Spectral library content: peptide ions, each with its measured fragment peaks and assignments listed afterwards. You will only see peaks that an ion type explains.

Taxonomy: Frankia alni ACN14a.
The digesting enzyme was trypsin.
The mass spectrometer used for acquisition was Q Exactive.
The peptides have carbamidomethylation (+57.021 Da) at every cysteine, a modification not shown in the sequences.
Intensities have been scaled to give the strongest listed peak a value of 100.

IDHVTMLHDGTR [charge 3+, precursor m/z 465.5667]
104.053|6 = imm. M, 110.072|100 = imm. H, 112.087|4 = imm. R-NH3, 158.093|4 = y1-NH3, 175.119|21 = y1, 201.124|10 = a2, 205.101|4 = internal TM-CO, 209.140|14 = internal HV-CO,
223.156|25 = internal LH-CO, 225.100|6 = internal DH-CO, 229.119|2 = b2, 233.096|4 = internal TM, 237.134|12 = internal HV, 251.151|17 = internal LH, 253.093|33 = internal DH, 293.141|29 = y5++,
333.189|43 = y3, 338.184|3 = a3, 348.168|5 = b3-H2O, 349.682|6 = y6++, 352.162|8 = internal DHV, 366.178|12 = b3, 389.529|30 = y10+++, 415.205|4 = y7++,
427.873|9 = y11+++, 448.216|42 = y4, 453.211|4 = internal DHVT, 456.724|3 = y8-H2O++, 459.568|4 = precursor-H2O+++, 469.224|3 = internal HVTM, 515.262|12 = y9++, 548.286|4 = b5-H2O,
566.296|4 = b5, 583.792|4 = y10++, 585.274|27 = y5, 641.309|3 = y11++, 679.330|4 = b6-H2O, 697.334|8 = b6, 698.357|21 = y6, 810.422|2 = b7,
829.398|7 = y7, 930.449|21 = y8, 1029.519|5 = y9
Conf.: almost certain, 99%

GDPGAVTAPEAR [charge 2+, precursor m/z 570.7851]
112.087|4 = imm. R-NH3, 127.087|5 = internal PG-CO, 143.118|2 = internal AV-CO, 155.082|35 = internal PG, 158.092|3 = y1-NH3, 171.113|1 = internal AV, 173.056|2 = b2, 175.119|32 = y1,
201.123|3 = internal VT, 226.119|53 = internal PGA, 246.156|23 = y2, 270.108|3 = b3, 309.119|4 = b4-H2O, 325.187|26 = internal PGAV, 327.129|5 = b4, 398.166|22 = b5,
426.238|2 = internal PGAVT, 455.226|7 = y4-NH3, 472.252|31 = y4, 475.756|6 = y10-H2O++, 484.762|33 = y10++, 497.232|12 = b6, 543.290|26 = y5, 644.337|100 = y6,
743.406|56 = y7, 814.442|22 = y8, 871.465|32 = y9, 968.512|4 = y10
Conf.: almost certain, 99%

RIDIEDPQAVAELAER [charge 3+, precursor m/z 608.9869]
143.118|6 = internal AV-CO, 158.092|2 = y1-NH3, 171.113|6 = internal AV, 173.093|5 = internal AE-CO, 175.119|14 = y1, 185.091|2 = internal DP-CO, 185.128|1 = internal LA, 198.123|1 = internal PQ-CO,
201.087|8 = internal AE, 213.087|1 = internal DP, 226.118|31 = internal PQ, 245.076|1 = internal ED, 287.134|2 = y2-NH3, 297.156|4 = internal PQA, 304.162|3 = y2, 314.173|3 = b5++,
341.146|4 = internal DPQ, 358.173|3 = y3-NH3, 371.689|2 = b6++, 375.198|10 = y3, 385.218|9 = b3, 420.217|4 = b7++, 475.243|2 = b8-H2O++, 484.246|6 = b8++,
488.283|18 = y4, 498.306|7 = b4, 519.764|11 = b9++, 533.779|3 = y10-NH3++, 542.293|3 = y10++, 617.325|24 = y5, 627.345|17 = b5, 688.363|60 = y6,
724.364|6 = b6-H2O, 725.353|4 = b6-NH3, 742.373|100 = b6, 787.431|32 = y7, 839.426|7 = b7, 858.467|37 = y8, 939.489|2 = a8, 967.483|13 = b8,
969.499|6 = y9-NH3, 986.524|5 = y9, 1021.501|1 = b9-NH3, 1038.521|17 = b9
Conf.: almost certain, 99%

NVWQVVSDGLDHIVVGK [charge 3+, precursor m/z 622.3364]
129.102|19 = y1-H2O, 130.086|9 = y1-NH3, 147.112|10 = y1, 152.107|12 = y3++, 159.092|70 = imm. W, 186.124|100 = a2, 187.108|11 = y2-NH3, 204.134|28 = y2,
214.119|25 = b2, 303.204|16 = y3, 400.198|10 = b3, 402.268|9 = y4, 570.315|16 = y11++, 652.404|9 = y6, 669.379|8 = y13++, 724.895|9 = y14-NH3++,
767.454|9 = y7, 862.530|26 = y8-H2O, 1035.551|11 = y10-NH3, 1139.602|22 = y11, 1238.677|12 = y12, 1337.741|9 = y13
Conf.: almost certain, 99%